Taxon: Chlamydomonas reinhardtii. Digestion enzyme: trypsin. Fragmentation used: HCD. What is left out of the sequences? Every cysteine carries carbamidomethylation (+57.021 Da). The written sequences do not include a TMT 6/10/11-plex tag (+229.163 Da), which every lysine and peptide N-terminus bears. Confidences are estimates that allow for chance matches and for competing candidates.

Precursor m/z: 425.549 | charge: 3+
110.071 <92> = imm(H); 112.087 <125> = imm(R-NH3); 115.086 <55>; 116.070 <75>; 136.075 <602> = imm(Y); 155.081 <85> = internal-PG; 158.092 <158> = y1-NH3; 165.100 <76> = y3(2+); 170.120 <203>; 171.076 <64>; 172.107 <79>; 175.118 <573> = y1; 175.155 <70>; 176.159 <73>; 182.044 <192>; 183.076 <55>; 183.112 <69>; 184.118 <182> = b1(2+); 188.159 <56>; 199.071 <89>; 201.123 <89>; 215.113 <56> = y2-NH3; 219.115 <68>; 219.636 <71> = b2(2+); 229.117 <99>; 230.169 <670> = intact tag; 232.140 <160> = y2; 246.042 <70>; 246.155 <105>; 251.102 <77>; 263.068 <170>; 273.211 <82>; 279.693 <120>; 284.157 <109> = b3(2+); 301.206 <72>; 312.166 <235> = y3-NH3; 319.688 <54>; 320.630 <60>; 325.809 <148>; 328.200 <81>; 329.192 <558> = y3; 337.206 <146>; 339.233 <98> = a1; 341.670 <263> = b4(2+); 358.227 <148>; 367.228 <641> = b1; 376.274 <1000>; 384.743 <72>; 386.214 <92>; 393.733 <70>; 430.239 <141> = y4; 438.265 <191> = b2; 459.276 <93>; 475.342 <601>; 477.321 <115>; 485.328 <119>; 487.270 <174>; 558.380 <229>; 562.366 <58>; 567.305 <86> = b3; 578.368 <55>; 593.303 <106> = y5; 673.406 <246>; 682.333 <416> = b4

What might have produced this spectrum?
HAEDYTPGR
Probability correct: 0.99
Other contenders: -

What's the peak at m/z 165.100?
Peak at m/z 165.100, assigned y3(2+): the last 3 residues (PGR), charge 2+.